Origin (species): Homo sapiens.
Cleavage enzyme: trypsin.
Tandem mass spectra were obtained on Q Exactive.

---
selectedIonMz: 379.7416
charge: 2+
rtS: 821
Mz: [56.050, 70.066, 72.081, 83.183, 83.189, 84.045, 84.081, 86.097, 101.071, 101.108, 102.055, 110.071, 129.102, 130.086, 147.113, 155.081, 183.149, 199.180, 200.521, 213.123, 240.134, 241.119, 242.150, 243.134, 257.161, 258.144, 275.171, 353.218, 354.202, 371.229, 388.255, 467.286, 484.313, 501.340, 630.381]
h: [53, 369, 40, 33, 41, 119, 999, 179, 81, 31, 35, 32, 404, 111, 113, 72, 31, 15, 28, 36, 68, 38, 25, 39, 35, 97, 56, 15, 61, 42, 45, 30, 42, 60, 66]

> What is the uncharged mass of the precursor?
Mass (neutral) 757.469 Da, computed as (m/z − 1.00728) × 2.

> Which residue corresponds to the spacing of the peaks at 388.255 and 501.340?
Spacing 113.085 -> leucine or isoleucine (L/I), residue mass 113.084.

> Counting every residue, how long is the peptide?
Number of residues: 7.

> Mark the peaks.
147.113 [y1]; 388.255 [y4]; 501.340 [y5]; 630.381 [y6]; 258.144 [b2]; 371.229 [b3]; 129.102 [y1-H2O]; 130.086 [y1-NH3]; 484.313 [y5-NH3]; 240.134 [b2-H2O]; 241.119 [b2-NH3]; 353.218 [b3-H2O]; 354.202 [b3-NH3]; 213.123 [b4-NH3^2+]; 101.108 [a1]; 242.150 [AAV internal]; 72.081 [imm. V]; 84.045 [imm. E-H2O]; 84.081 [imm. K-NH3]; 86.097 [imm. L/I]; 102.055 [imm. E]

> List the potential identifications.
KELAAVK (0.95)

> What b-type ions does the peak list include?
b2 and b3.

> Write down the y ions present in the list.
y1, y4, y5 and y6.

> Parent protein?
Uncharacterized protein C16orf96 (C16orf96, A6NNT2), residues 1039 to 1045.

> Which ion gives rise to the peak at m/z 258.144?
m/z 258.144 is identified as b2, representing the first 2 residues (KE), charge 1+.